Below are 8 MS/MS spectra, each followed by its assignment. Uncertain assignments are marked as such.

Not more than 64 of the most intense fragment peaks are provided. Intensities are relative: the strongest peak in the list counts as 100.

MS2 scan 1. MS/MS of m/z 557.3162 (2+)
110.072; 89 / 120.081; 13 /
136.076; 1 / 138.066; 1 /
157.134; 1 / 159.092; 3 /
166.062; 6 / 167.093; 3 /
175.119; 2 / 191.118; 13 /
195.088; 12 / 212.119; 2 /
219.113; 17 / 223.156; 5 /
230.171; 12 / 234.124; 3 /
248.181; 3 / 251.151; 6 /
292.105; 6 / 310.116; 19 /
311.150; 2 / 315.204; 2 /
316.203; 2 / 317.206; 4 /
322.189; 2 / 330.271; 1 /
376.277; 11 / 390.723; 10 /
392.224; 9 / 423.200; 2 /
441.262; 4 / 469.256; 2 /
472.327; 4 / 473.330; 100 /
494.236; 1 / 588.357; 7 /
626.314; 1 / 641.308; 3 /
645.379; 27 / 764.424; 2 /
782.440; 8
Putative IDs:
1. FAIHGDPK(tmt), 0.99
Molecular formula: C49[13C]4H81N12[15N]O13
Mass error: -0.3 ppm
Protein match: Tubulin polymerization-promoting protein family member 3 (Tppp3, Q9CRB6)
Annotation:
110.072; 89 imm. H / 120.081; 13 imm. F /
136.076; 1 none / 138.066; 1 none /
157.134; 1 none / 159.092; 3 none /
166.062; 6 none / 167.093; 3 internal HG-28 /
175.119; 2 none / 191.118; 13 a(2) /
195.088; 12 internal HG / 212.119; 2 none /
219.113; 17 b(2) / 223.156; 5 internal IH-28 /
230.171; 12 tag ion / 234.124; 3 none /
248.181; 3 none / 251.151; 6 internal IH /
292.105; 6 none / 310.116; 19 internal HGD /
311.150; 2 none / 315.204; 2 none /
316.203; 2 none / 317.206; 4 none /
322.189; 2 internal AIH / 330.271; 1 none /
376.277; 11 y(1) / 390.723; 10 none /
392.224; 9 none / 423.200; 2 internal IHGD /
441.262; 4 a(4) / 469.256; 2 b(4) /
472.327; 4 none / 473.330; 100 y(2) /
494.236; 1 none / 588.357; 7 y(3) /
626.314; 1 none / 641.308; 3 b(6) /
645.379; 27 y(4) / 764.424; 2 y(5)-18 /
782.440; 8 y(5)

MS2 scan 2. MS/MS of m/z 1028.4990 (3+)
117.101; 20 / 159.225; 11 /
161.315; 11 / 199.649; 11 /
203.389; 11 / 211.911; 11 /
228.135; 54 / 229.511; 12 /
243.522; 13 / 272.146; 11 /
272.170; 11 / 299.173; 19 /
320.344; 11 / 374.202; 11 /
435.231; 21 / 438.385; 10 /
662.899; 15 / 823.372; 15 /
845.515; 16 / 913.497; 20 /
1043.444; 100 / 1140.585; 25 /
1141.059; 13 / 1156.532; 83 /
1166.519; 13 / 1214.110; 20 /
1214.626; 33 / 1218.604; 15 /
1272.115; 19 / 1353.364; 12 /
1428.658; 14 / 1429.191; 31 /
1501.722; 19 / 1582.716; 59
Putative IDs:
1. VQAENDFGK(tmt)GPEPDTIIGYSGEDYPR, 0.90
Molecular formula: C133[13C]4H204N33[15N]O47
Mass error: +0.9 ppm
Protein match: Neurofascin (Nfasc, A0A087WPX3)
Annotation:
117.101; 20 none / 159.225; 11 none /
161.315; 11 none / 199.649; 11 none /
203.389; 11 none / 211.911; 11 none /
228.135; 54 b(2) / 229.511; 12 none /
243.522; 13 none / 272.146; 11 none /
272.170; 11 y(2) / 299.173; 19 b(3) /
320.344; 11 none / 374.202; 11 none /
435.231; 21 y(3) / 438.385; 10 none /
662.899; 15 none / 823.372; 15 y(7) /
845.515; 16 none / 913.497; 20 none /
1043.444; 100 y(9) / 1140.585; 25 y(19)^2 /
1141.059; 13 none / 1156.532; 83 y(10) /
1166.519; 13 none / 1214.110; 20 y(20)^2 /
1214.626; 33 none / 1218.604; 15 none /
1272.115; 19 none / 1353.364; 12 none /
1428.658; 14 y(24)^2 / 1429.191; 31 none /
1501.722; 19 b(12) / 1582.716; 59 y(14)

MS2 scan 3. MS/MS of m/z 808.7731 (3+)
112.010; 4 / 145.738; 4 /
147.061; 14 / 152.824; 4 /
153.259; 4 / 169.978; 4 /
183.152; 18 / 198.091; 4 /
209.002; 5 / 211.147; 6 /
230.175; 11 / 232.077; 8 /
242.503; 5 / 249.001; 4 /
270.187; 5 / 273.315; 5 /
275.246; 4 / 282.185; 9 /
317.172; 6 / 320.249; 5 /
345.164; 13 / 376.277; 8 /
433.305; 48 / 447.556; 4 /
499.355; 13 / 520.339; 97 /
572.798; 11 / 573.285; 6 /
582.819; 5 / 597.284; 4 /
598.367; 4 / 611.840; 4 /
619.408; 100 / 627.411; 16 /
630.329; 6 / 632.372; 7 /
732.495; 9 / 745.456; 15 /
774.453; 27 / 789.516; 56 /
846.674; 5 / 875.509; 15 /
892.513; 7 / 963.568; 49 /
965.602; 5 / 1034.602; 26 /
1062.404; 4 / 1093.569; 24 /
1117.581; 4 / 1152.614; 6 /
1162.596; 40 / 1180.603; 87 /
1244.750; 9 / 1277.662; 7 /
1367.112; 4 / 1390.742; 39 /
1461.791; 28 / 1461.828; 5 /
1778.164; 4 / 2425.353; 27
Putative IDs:
1. (tmt)-IGVGAM(ox)TW(diox)SPLAC(pam)GIVSGK(tmt), 0.90
Molecular formula: C101[13C]8H180N24[15N]2O31S2
Mass error: +0.7 ppm
Protein match: Voltage-gated potassium channel subunit beta-2 (Kcnab2, P62482)
Annotation:
112.010; 4 none / 145.738; 4 none /
147.061; 14 none / 152.824; 4 none /
153.259; 4 none / 169.978; 4 none /
183.152; 18 internal PL-28 / 198.091; 4 none /
209.002; 5 none / 211.147; 6 internal PL /
230.175; 11 tag ion / 232.077; 8 internal C(pam)G /
242.503; 5 none / 249.001; 4 none /
270.187; 5 internal GIV / 273.315; 5 none /
275.246; 4 none / 282.185; 9 internal PLA /
317.172; 6 none / 320.249; 5 none /
345.164; 13 internal C(pam)GI / 376.277; 8 y(1) /
433.305; 48 y(2) / 447.556; 4 none /
499.355; 13 b(3) / 520.339; 97 y(3) /
572.798; 11 none / 573.285; 6 none /
582.819; 5 none / 597.284; 4 none /
598.367; 4 none / 611.840; 4 none /
619.408; 100 y(4) / 627.411; 16 b(5) /
630.329; 6 none / 632.372; 7 none /
732.495; 9 y(5) / 745.456; 15 none /
774.453; 27 b(6) / 789.516; 56 y(6) /
846.674; 5 none / 875.509; 15 b(7) /
892.513; 7 none / 963.568; 49 y(7) /
965.602; 5 none / 1034.602; 26 y(8) /
1062.404; 4 none / 1093.569; 24 b(8) /
1117.581; 4 none / 1152.614; 6 a(9) /
1162.596; 40 b(9)-18 / 1180.603; 87 b(9) /
1244.750; 9 y(10) / 1277.662; 7 b(10) /
1367.112; 4 none / 1390.742; 39 b(11) /
1461.791; 28 b(12) / 1461.828; 5 none /
1778.164; 4 none / 2425.353; 27 none

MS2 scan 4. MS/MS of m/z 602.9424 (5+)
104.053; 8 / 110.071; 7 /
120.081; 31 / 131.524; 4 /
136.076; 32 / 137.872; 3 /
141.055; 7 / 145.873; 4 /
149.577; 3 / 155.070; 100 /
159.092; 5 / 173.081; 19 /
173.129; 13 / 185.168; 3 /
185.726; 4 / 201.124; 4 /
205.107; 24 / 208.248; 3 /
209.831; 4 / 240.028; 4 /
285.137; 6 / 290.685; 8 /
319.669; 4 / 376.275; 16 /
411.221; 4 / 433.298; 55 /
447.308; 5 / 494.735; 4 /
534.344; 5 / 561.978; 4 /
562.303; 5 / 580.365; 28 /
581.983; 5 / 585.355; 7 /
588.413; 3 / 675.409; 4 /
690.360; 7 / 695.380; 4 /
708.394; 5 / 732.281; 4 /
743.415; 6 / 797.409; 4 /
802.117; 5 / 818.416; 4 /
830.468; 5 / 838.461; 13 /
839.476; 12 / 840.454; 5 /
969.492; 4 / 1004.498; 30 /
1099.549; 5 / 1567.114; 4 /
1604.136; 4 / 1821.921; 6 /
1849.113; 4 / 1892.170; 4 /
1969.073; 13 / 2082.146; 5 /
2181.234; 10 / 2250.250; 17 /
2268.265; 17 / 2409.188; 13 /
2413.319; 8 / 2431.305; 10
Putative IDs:
1. HFISGDEPK(tmt)EK(tmt)LELVSYFGK(tmt), 0.90
Molecular formula: C132[13C]12H223N28[15N]3O38
Mass error: -0.9 ppm
Protein match: 2',3'-cyclic-nucleotide 3'-phosphodiesterase (Cnp, P16330)
Annotation:
104.053; 8 none / 110.071; 7 imm. H /
120.081; 31 imm. F / 131.524; 4 none /
136.076; 32 imm. Y / 137.872; 3 none /
141.055; 7 none / 145.873; 4 none /
149.577; 3 none / 155.070; 100 none /
159.092; 5 none / 173.081; 19 none /
173.129; 13 internal IS-28 / 185.168; 3 none /
185.726; 4 none / 201.124; 4 internal IS /
205.107; 24 none / 208.248; 3 none /
209.831; 4 none / 240.028; 4 none /
285.137; 6 b(2) / 290.685; 8 y(3)^2 /
319.669; 4 none / 376.275; 16 y(1) /
411.221; 4 none / 433.298; 55 y(2) /
447.308; 5 none / 494.735; 4 none /
534.344; 5 none / 561.978; 4 none /
562.303; 5 none / 580.365; 28 y(3) /
581.983; 5 none / 585.355; 7 none /
588.413; 3 none / 675.409; 4 none /
690.360; 7 none / 695.380; 4 none /
708.394; 5 none / 732.281; 4 none /
743.415; 6 none / 797.409; 4 none /
802.117; 5 none / 818.416; 4 none /
830.468; 5 y(5) / 838.461; 13 none /
839.476; 12 none / 840.454; 5 none /
969.492; 4 none / 1004.498; 30 none /
1099.549; 5 none / 1567.114; 4 none /
1604.136; 4 none / 1821.921; 6 none /
1849.113; 4 none / 1892.170; 4 none /
1969.073; 13 b(13) / 2082.146; 5 b(14) /
2181.234; 10 b(15) / 2250.250; 17 b(16)-18 /
2268.265; 17 b(16) / 2409.188; 13 none /
2413.319; 8 b(17)-18 / 2431.305; 10 b(17)

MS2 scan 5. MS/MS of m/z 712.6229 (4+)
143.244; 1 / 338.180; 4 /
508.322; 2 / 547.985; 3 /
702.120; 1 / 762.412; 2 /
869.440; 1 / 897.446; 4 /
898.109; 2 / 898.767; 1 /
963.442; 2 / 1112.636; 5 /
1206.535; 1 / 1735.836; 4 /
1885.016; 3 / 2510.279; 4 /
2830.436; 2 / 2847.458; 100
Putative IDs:
1. (tmt)-VVHLYRN(deam)GK(tmt)DQDAEQAPEYR, 0.40
Annotation:
143.244; 1 none / 338.180; 4 y(2) /
508.322; 2 none / 547.985; 3 b(10)^3 /
702.120; 1 none / 762.412; 2 none /
869.440; 1 none / 897.446; 4 none /
898.109; 2 none / 898.767; 1 none /
963.442; 2 y(8) / 1112.636; 5 b(7) /
1206.535; 1 y(10) / 1735.836; 4 y(13) /
1885.016; 3 b(12) / 2510.279; 4 b(18) /
2830.436; 2 none / 2847.458; 100 precursor

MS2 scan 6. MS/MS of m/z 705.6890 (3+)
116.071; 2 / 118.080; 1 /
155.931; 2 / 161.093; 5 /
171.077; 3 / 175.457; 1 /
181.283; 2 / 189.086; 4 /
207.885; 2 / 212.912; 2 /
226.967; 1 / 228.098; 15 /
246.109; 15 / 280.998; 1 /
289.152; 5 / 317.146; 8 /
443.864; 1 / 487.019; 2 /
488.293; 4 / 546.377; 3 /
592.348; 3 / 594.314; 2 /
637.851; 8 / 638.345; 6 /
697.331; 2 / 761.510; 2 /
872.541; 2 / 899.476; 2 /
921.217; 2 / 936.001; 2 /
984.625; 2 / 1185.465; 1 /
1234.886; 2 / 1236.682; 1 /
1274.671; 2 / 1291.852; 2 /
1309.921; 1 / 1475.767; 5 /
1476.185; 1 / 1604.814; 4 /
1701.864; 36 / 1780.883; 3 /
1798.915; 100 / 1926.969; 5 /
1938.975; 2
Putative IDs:
1. TSGAPPESNPSDVK(tmt)GEGTR, 0.90
Molecular formula: C84[13C]4H144N25[15N]O34
Mass error: +0.4 ppm
Protein match: Neurofascin (Nfasc, Q810U3)
Annotation:
116.071; 2 none / 118.080; 1 none /
155.931; 2 none / 161.093; 5 a(2) /
171.077; 3 b(2)-18 / 175.457; 1 none /
181.283; 2 none / 189.086; 4 b(2) /
207.885; 2 none / 212.912; 2 none /
226.967; 1 none / 228.098; 15 b(3)-18 /
246.109; 15 b(3) / 280.998; 1 none /
289.152; 5 a(4) / 317.146; 8 b(4) /
443.864; 1 none / 487.019; 2 none /
488.293; 4 y(7)^2 / 546.377; 3 none /
592.348; 3 none / 594.314; 2 none /
637.851; 8 y(10)^2 / 638.345; 6 none /
697.331; 2 none / 761.510; 2 none /
872.541; 2 none / 899.476; 2 none /
921.217; 2 none / 936.001; 2 none /
984.625; 2 none / 1185.465; 1 none /
1234.886; 2 none / 1236.682; 1 none /
1274.671; 2 none / 1291.852; 2 none /
1309.921; 1 none / 1475.767; 5 y(12) /
1476.185; 1 none / 1604.814; 4 y(13) /
1701.864; 36 y(14) / 1780.883; 3 none /
1798.915; 100 y(15) / 1926.969; 5 y(17) /
1938.975; 2 none

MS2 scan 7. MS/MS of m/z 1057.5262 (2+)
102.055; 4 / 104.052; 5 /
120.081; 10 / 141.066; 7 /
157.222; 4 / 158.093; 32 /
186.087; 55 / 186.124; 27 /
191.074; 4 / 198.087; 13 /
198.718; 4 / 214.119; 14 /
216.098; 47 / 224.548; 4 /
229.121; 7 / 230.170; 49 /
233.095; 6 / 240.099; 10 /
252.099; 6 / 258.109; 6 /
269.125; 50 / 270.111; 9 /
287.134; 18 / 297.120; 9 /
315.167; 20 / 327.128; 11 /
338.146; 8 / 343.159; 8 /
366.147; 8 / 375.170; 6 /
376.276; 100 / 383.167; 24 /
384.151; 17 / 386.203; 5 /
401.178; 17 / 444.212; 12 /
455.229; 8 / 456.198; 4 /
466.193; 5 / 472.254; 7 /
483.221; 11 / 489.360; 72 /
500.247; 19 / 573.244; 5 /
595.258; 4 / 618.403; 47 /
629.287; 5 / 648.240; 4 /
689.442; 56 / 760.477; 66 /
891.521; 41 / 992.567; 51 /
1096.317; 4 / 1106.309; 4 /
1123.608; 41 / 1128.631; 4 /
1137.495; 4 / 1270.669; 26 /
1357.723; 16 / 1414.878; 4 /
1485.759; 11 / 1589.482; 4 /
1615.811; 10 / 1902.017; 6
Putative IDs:
1. NATNVEQSFMTMAAEIK(tmt), 0.99
Molecular formula: C87[13C]4H149N22[15N]O30S2
Mass error: -0.4 ppm
Protein match: Ras-related protein Rab-1A (Rab1a, P62821)
Annotation:
102.055; 4 imm. E / 104.052; 5 imm. M /
120.081; 10 imm. F / 141.066; 7 none /
157.222; 4 none / 158.093; 32 a(2) /
186.087; 55 b(2) / 186.124; 27 internal NV-28 /
191.074; 4 none / 198.087; 13 internal TN-18 /
198.718; 4 none / 214.119; 14 internal NV /
216.098; 47 internal TN / 224.548; 4 none /
229.121; 7 internal VE / 230.170; 49 tag ion /
233.095; 6 internal MT / 240.099; 10 internal EQ-18 /
252.099; 6 none / 258.109; 6 internal EQ /
269.125; 50 b(3)-18 / 270.111; 9 b(3)-17 /
287.134; 18 b(3) / 297.120; 9 none /
315.167; 20 internal TNV / 327.128; 11 none /
338.146; 8 none / 343.159; 8 internal NVE /
366.147; 8 internal SFM / 375.170; 6 internal TMAA /
376.276; 100 y(1) / 383.167; 24 b(4)-18 /
384.151; 17 b(4)-17 / 386.203; 5 internal ATNV /
401.178; 17 b(4) / 444.212; 12 internal TNVE /
455.229; 8 none / 456.198; 4 none /
466.193; 5 none / 472.254; 7 a(5) /
483.221; 11 b(5)-17 / 489.360; 72 y(2) /
500.247; 19 b(5) / 573.244; 5 none /
595.258; 4 none / 618.403; 47 y(3) /
629.287; 5 b(6) / 648.240; 4 none /
689.442; 56 y(4) / 760.477; 66 y(5) /
891.521; 41 y(6) / 992.567; 51 y(7) /
1096.317; 4 none / 1106.309; 4 none /
1123.608; 41 y(8) / 1128.631; 4 none /
1137.495; 4 none / 1270.669; 26 y(9) /
1357.723; 16 none / 1414.878; 4 none /
1485.759; 11 y(11) / 1589.482; 4 none /
1615.811; 10 none / 1902.017; 6 none

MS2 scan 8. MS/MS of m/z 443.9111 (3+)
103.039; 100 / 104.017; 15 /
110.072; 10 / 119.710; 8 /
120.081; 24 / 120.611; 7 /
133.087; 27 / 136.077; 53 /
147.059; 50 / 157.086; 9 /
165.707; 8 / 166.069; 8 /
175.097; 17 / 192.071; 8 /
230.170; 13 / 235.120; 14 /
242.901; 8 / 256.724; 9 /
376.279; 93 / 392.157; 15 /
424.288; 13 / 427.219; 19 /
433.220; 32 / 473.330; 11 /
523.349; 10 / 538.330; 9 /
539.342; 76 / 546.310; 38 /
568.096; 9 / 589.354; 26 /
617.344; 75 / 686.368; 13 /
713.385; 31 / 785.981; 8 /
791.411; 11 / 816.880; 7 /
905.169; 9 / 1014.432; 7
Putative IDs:
1. RFEIAC(pam)YK(tmt), 0.99
Molecular formula: C58[13C]4H97N14[15N]O15S
Mass error: +0.1 ppm
Protein match: Ribosome maturation protein SBDS (Sbds, P70122)
Annotation:
103.039; 100 none / 104.017; 15 none /
110.072; 10 none / 119.710; 8 none /
120.081; 24 imm. F / 120.611; 7 none /
133.087; 27 none / 136.077; 53 imm. Y /
147.059; 50 none / 157.086; 9 none /
165.707; 8 none / 166.069; 8 none /
175.097; 17 none / 192.071; 8 none /
230.170; 13 tag ion / 235.120; 14 none /
242.901; 8 none / 256.724; 9 none /
376.279; 93 y(1) / 392.157; 15 none /
424.288; 13 none / 427.219; 19 none /
433.220; 32 b(3) / 473.330; 11 none /
523.349; 10 none / 538.330; 9 none /
539.342; 76 y(2) / 546.310; 38 b(4) /
568.096; 9 none / 589.354; 26 none /
617.344; 75 b(5) / 686.368; 13 none /
713.385; 31 y(3) / 785.981; 8 none /
791.411; 11 none / 816.880; 7 none /
905.169; 9 none / 1014.432; 7 none

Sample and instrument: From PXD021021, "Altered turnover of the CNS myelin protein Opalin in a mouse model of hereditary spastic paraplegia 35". Source species: Mus musculus. The study asks how loss of fatty acid 2-hydroxylase (FA2H), the cause of spastic paraplegia 35, changes the protein make-up of central nervous system myelin. Brain myelin from wild-type and FA2H knockout mice aged 6, 13 and 17 months was compared by TMT-labelled quantitative proteomics. Digested with trypsin. Source instrument: LTQ Orbitrap Velos. The peak lists were processed by MaxQuant, which moves fragments of known charge to their 1+ m/z.